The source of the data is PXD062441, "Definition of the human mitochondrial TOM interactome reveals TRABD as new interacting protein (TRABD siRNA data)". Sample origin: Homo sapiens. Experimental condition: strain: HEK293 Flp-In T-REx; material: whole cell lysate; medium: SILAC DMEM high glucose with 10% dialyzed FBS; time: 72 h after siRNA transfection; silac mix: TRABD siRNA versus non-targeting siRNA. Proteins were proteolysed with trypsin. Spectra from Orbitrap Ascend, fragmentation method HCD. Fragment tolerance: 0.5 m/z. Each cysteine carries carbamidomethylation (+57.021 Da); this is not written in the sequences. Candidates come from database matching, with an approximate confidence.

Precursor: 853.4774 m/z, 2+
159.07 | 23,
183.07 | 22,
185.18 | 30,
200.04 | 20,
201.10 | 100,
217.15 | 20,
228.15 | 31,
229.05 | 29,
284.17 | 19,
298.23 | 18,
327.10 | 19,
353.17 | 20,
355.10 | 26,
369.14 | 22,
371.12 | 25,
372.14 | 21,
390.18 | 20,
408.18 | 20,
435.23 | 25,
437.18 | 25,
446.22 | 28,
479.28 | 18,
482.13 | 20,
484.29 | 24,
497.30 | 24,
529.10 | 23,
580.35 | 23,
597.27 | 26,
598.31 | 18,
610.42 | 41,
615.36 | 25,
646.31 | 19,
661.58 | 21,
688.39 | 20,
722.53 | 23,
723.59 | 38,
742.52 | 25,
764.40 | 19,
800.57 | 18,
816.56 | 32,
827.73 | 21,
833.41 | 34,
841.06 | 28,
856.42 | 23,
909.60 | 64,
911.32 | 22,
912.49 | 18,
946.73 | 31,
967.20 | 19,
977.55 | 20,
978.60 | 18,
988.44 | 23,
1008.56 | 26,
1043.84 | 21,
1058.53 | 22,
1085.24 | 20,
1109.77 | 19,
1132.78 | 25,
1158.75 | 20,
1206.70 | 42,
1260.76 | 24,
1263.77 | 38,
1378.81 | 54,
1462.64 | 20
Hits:
1) DIVDGPTVWLLQLAR[Label:13C(6)15N(4)]	very high, 99%
Mods: a heavy SILAC label on R15 | Theoretical neutral mass: 1704.9438 Da | Precursor error: -2.1 ppm | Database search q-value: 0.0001 | From protein: F-box only protein 17 (FBXO17, Q96EF6) | Position in protein: 51-65 | Organism: Homo sapiens | Observed mass: 1704.940 Da
Peak labels: 201.10 is a2+, 909.60 is y7+, 1378.81 is y12+, 1206.70 is y10+, 610.42 is y5+, 723.59 is y6+, 1263.77 is y11+, 185.18 is y1+, 597.27 is b6+, 1008.56 is y8+, 497.30 is y4+, 159.07 is immonium W, 369.14 is y3+, 1109.77 is y9+, 479.28 is y4-H2O+